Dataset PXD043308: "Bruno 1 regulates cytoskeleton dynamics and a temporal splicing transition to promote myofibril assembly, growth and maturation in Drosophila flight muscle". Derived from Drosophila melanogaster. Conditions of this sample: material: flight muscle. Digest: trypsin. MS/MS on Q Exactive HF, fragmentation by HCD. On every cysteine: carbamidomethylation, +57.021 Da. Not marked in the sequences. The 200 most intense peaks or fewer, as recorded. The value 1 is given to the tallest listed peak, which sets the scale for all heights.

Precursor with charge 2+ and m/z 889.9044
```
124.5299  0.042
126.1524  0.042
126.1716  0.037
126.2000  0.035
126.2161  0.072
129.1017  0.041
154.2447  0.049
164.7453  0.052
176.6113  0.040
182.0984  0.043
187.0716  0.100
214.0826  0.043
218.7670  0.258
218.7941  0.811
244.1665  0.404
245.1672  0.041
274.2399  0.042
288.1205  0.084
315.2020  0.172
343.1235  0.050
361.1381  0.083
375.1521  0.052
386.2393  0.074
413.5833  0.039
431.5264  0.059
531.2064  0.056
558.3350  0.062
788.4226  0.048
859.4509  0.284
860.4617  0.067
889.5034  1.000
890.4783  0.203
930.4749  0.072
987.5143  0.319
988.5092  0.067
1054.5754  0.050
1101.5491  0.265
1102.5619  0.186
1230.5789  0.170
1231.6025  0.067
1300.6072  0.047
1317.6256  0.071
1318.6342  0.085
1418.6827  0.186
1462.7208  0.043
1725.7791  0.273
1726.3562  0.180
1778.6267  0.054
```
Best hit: SSGETSENGAATETAAAPK - 0.99
Formula: C70H115N21O33 | Theoretical neutral mass: 1777.7966 Da | Precursor mass error: -1.3 ppm | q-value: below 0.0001 | Neutral mass: 1777.794 Da | Order taken from the database: S1-E4, T12-E13, T14-A15, P18-K19
Marked peaks: y1-H2O = 129.1017 | internal GE = 187.0716 | b3-H2O = 214.0826 | y2 = 244.1665 | y2 M+1 = 245.1672 | internal GET = 288.1205 | y3 = 315.2020 | b4-H2O = 343.1235 | b4 = 361.1381 | internal SGET = 375.1521 | y4 = 386.2393 | b6-H2O = 531.2064 | y6 = 558.3350 | y8 = 788.4226 | y9 = 859.4509 | y9 M+1 = 860.4617 | y10 = 930.4749 | y11 = 987.5143 | y11 M+1 = 988.5092 | y12 = 1101.5491 | y12 M+1 = 1102.5619 | y13 = 1230.5789 | y14-NH3 = 1300.6072 | y14 = 1317.6256 | y14 M+1 = 1318.6342 | y15 = 1418.6827